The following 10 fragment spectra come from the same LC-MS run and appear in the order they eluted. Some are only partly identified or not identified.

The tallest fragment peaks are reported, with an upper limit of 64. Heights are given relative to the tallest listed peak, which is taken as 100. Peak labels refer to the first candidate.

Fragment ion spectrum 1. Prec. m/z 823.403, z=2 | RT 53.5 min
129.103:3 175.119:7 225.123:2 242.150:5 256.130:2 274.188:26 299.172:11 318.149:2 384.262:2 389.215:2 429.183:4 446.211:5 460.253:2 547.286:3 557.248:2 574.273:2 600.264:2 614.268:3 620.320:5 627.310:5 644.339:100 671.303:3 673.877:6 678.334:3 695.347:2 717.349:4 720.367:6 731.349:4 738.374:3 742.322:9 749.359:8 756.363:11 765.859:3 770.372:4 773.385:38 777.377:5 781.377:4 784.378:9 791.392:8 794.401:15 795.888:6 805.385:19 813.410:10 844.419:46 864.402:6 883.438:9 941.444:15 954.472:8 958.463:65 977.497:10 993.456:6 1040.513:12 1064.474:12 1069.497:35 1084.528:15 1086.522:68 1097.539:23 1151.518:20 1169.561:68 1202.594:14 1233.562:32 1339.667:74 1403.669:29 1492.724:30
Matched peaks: 175.12: y1 +R; 274.19: y2 +V; 389.22: y3 +D; 460.25: y4 +A; 547.29: y5 +S; 644.34: y6 +P; 773.39: y7 +E; 844.42: y8 +A; 958.46: y9 +N; 1086.52: y10 +Q; 1233.56: y11 +M[Oxidation]; 1403.67: y13 +GL; 242.15: b2 +IQ; 299.17: b3 +G; 627.31: y6-NH3; 941.44: y9-NH3; 1069.50: y10-NH3; 1169.56: y11-CH4SO; 1339.67: y13-CH4SO; 225.12: b2-NH3; 256.13: int PSA; 318.15: int GLM[Oxidation]; 446.21: int QGLM[Oxidation]
Suggested sequence: IQGLM[Oxidation]QNAEPSADVR with an M+1 precursor, 99%
Molecular formula: C67H113N21O25S
Explained intensity: 66%
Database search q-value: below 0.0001
Neutral mass: 1644.791 Da (M+1 peak)

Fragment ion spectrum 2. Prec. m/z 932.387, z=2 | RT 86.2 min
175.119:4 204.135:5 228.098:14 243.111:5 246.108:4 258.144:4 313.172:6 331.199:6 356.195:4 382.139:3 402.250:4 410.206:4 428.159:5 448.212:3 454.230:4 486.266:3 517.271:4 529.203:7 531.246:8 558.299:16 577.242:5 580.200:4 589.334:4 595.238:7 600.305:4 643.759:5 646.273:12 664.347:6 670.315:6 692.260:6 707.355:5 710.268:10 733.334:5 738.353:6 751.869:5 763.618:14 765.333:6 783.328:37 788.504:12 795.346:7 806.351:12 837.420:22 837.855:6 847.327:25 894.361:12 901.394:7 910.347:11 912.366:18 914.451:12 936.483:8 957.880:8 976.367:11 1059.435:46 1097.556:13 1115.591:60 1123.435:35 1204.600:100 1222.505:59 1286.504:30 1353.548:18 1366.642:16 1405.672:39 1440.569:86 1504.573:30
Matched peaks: 204.14: y2 +GK; 448.21: y4 +ED; 595.24: y5 +M[Oxidation]; 710.27: y6 +D; 847.33: y7 +H; 976.37: y8 +E; 1123.44: y9 +F; 1286.50: y10 +Y; 643.76: y10++; 1504.57: y12 +SM; 837.86: y14++ +GI; 246.11: b3 +STG; 646.27: y6-CH4SO; 692.26: y6-H2O; 783.33: y7-CH4SO; 912.37: y8-CH4SO; 1059.44: y9-CH4SO; 1222.51: y10-CH4SO; 1353.55: y11-CH4SO; 1440.57: y12-CH4SO; 228.10: b3-H2O; 258.14: int GIS; 382.14: int EHD; 529.20: int FEHD; 577.24: int YFEH
Suggested sequence: STGISMYFEHDM[Oxidation]EDGK with an M+1 precursor, 99%
Molecular formula: C78H115N19O30S2
Explained intensity: 50%
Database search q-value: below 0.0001
Neutral mass: 1862.759 Da (M+1 peak)

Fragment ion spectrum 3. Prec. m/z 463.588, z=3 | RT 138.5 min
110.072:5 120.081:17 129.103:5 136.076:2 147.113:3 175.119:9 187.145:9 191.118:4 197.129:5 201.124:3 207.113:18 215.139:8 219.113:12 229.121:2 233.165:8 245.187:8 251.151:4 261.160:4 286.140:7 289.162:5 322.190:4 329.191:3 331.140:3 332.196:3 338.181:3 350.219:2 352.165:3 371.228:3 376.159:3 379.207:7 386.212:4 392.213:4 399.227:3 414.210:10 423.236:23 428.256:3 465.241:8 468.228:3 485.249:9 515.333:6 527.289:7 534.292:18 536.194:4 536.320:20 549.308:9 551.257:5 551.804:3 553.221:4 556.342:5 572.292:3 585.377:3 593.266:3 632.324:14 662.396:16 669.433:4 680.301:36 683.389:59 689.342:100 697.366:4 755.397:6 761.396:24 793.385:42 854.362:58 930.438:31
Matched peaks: 147.11: y1 +K; 392.21: y4 +ASS; 534.29: y6 +AA; 551.80: y11++; 286.14: b3 +LGD; 399.23: b4 +I; 755.40: b7 +LDQ; 129.10: y1-H2O; 371.23: a4
Suggested sequence: LGDILDQVAAASSK with an M+1 precursor, 55%
Neutral mass: 1387.742 Da (M+1 peak)

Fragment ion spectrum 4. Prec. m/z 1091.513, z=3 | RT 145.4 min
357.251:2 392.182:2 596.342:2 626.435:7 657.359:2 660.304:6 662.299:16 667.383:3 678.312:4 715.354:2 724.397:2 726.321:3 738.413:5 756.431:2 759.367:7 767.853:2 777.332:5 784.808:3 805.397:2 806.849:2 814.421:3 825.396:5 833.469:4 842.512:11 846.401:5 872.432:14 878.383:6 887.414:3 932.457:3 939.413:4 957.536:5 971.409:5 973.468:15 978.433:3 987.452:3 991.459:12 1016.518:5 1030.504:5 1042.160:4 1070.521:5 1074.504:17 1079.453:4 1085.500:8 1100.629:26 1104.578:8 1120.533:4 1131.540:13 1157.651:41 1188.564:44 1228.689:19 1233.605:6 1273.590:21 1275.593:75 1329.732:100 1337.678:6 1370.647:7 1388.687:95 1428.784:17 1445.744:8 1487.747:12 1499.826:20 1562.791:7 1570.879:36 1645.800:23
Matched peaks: 357.25: y3 +PIK; 626.44: y5 +RI; 842.51: y7 +TD; 957.54: y8 +D; 1645.80: y14; 1273.59: y21++; 814.42: y14-H2O++; 1085.50: y18-H2O++
Suggested sequence: M[Oxidation]PGYFIKDDEEHFSNNPEFDTDRIPIK with an M+2 precursor, 50%; or MP[Oxidation]GYFIKDDEEHFSNNPEFDTDRIPIK with an M+2 precursor, 10%
The site of the modification is ambiguous.
Neutral mass: 3271.517 Da (M+2 peak)

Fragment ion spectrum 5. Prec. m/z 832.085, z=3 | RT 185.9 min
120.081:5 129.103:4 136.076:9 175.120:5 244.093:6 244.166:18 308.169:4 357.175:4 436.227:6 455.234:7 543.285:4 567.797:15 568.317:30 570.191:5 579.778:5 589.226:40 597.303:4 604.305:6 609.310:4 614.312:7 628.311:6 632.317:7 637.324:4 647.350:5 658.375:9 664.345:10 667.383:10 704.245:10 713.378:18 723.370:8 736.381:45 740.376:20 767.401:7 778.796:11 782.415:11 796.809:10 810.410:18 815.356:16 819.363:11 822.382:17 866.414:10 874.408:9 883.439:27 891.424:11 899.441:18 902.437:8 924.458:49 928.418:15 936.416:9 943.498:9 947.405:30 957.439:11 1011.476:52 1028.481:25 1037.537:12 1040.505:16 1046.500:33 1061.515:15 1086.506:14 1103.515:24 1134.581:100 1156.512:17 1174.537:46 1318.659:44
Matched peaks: 244.17: y2 +PK; 647.35: y5 +QQF; 810.41: y6 +Y; 924.46: y7 +N; 1037.54: y8 +L; 1134.58: y9 +P; 567.80: y9++; 1318.66: y11 +PS; 308.17: b3 +VHA; 455.23: b4 +F; 568.32: b5 +I; 667.38: b6 +V; 782.42: b7 +D; 1011.48: b10 +N[Deamidated]GG; 1174.54: b11 +Y; 129.10: y1-H2O; 1156.51: b11-H2O; 120.08: immonium F; 136.08: immonium Y
Suggested sequence: VHAFIVDN[Deamidated]GGYPSPLNYQQFPK with an M+2 precursor, 90%
Molecular formula: C117H166N28O33
Explained intensity: 44%
Neutral mass: 2493.233 Da (M+2 peak)

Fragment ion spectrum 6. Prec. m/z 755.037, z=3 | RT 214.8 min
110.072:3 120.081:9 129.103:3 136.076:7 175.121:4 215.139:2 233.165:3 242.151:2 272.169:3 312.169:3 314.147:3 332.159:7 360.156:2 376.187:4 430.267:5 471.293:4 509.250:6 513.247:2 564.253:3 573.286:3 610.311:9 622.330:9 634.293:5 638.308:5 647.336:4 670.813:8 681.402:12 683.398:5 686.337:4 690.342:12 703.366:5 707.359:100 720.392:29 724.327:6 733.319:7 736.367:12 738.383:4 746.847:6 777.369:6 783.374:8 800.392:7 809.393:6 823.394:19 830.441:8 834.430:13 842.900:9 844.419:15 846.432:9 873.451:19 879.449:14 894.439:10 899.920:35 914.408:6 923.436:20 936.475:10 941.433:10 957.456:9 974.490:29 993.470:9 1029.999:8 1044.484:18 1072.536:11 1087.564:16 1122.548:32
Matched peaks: 175.12: y1 +R; 376.19: y3 +NS; 513.25: y4 +H; 610.31: y5 +P; 707.36: y6 +P; 844.42: y7 +H; 670.81: y11++; 899.92: y15++; 1030.00: y17++ +FL; 690.34: y6-NH3; 332.16: b3-H2O; 110.07: immonium H; 120.08: immonium F
Suggested sequence: TTFLDMLVEETHHPPHNSR with an M+2 precursor, 99%
Molecular formula: C98H149N29O31S
Explained intensity: 32%
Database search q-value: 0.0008
Neutral mass: 2262.089 Da (M+2 peak)

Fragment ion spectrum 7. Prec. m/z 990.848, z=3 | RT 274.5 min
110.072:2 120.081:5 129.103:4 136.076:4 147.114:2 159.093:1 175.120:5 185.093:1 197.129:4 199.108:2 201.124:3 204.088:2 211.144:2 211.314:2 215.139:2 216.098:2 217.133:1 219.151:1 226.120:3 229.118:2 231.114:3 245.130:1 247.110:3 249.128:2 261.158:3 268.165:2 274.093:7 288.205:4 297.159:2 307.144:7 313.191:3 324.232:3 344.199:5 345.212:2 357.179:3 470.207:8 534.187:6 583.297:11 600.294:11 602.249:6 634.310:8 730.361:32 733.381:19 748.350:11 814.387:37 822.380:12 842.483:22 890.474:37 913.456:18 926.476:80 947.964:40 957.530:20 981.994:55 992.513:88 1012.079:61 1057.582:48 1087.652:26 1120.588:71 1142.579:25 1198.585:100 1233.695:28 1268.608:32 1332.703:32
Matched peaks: 147.11: y1 +K; 307.14: y2 +C[Carbamidomethyl]; 470.21: y3 +Y; 583.30: y4 +L; 730.36: y5 +F; 926.48: y7 +PV; 1332.70: b12; 1120.59: b21++; 129.10: y1-H2O; 211.14: b2-NH3; 324.23: b3-NH3; 344.20: int FPV; 120.08: immonium F; 136.08: immonium Y
Suggested sequence: VKIPFPVFTTSDVNGPETNPVFLYC[Carbamidomethyl]K with an M+1 precursor, 75%; or VKIPFPVFTTSDVN[Deamidated]GPETNPVFLYC[Carbamidomethyl]K, 15%
The extra dalton could be deamidation or an isotope peak.
Neutral mass: 2969.522 Da (M+1 peak)

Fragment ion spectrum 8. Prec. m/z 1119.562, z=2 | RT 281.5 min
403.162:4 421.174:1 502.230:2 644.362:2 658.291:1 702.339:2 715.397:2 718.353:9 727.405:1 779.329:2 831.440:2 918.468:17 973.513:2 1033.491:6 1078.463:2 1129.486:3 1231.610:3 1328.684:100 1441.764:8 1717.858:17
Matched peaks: 718.35: y7; 831.44: y8 +L; 918.47: y9 +S; 1033.49: y10 +D; 1231.61: y12 +VV; 1328.68: y13 +P; 1441.76: y14 +L; 1717.86: y16 +FE; 421.17: b4; 403.16: b4-H2O; 502.23: b5-H2O
Suggested sequence: DGFTVFELPVVDSLPSSGSQR with an M+1 precursor, 90%
Molecular formula: C99H153N25O34
Explained intensity: 91%
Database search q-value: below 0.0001
Neutral mass: 2237.109 Da (M+1 peak)

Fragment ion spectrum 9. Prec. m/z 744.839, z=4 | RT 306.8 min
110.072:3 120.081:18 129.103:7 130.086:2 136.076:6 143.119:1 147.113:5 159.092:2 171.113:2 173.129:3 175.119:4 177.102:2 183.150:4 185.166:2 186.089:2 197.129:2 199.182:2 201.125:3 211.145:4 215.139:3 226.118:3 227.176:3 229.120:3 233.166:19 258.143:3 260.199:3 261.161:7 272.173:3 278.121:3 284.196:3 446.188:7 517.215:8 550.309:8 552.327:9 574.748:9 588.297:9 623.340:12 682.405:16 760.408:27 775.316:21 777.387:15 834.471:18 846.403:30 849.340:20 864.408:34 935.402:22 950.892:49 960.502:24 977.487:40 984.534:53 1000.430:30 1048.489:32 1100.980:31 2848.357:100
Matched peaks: 147.11: y1 +K; 260.20: y2 +L; 623.34: y5 +SEF; 760.41: y6 +H; 775.32: y13++; 517.22: y13+++; 950.89: y16++ +GFF; 1000.43: y17++ +V; 261.16: b2 +FI; 777.39: b7; 864.41: b8 +S; 977.49: b9 +I; 129.10: y1-H2O; 130.09: y1-NH3; 846.40: b8-H2O; 233.17: a2; 173.13: int IS-CO; 201.13: int IS; 446.19: int SDKD; 110.07: immonium H; 120.08: immonium F
Suggested sequence: FISDKDASIVGFFDDSFSEAHSEFLK, carrying a calcium ion in place of two protons (+37.947 Da) at an undetermined site, 40%
Neutral mass: 2975.327 Da

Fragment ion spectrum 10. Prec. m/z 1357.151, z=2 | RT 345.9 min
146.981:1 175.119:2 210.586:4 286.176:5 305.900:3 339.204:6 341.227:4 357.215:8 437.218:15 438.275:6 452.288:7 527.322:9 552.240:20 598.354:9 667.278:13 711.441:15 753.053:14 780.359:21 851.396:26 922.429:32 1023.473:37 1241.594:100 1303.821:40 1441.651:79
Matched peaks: 175.12: y1 +R; 437.22: y3 +FD; 552.24: y4 +D; 667.28: y5 +D; 780.36: y6 +L; 851.40: y7 +A; 922.43: y8 +A; 1023.47: y9 +T; 1241.59: y11 +AF; 1441.65: y13 +AE; 286.18: b3 +LAT; 357.22: b4 +A; 711.44: b8; 339.20: b4-H2O; 452.29: b5-H2O
Suggested sequence: LATALVAAMQEGDAEAFTAALDDFDR with an M+1 precursor, 98%
Molecular formula: C117H182N30O42S
Explained intensity: 81%
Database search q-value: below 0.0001
Neutral mass: 2712.287 Da (M+1 peak)

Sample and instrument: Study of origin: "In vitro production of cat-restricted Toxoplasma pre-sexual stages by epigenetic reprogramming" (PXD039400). Organisms in this study: Homo sapiens and Toxoplasma gondii RH. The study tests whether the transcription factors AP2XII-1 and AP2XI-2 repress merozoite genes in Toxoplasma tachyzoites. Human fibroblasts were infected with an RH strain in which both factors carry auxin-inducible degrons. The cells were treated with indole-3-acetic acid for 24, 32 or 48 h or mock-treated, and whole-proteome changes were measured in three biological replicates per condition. Recorded for this sample: strain: RH AP2XII-1 mAID / AP2XI-2 mAID; material: infected human foreskin fibroblast cells; genotype: AP2XII-1 and AP2XI-2 conditional double knockdown (auxin-inducible degron); treatment: indole-3-acetic acid (AP2 depletion); time: 48 h; medium: DMEM with 10% fetal bovine serum. Proteins were subjected to digestion with trypsin. The data come from Q Exactive HF.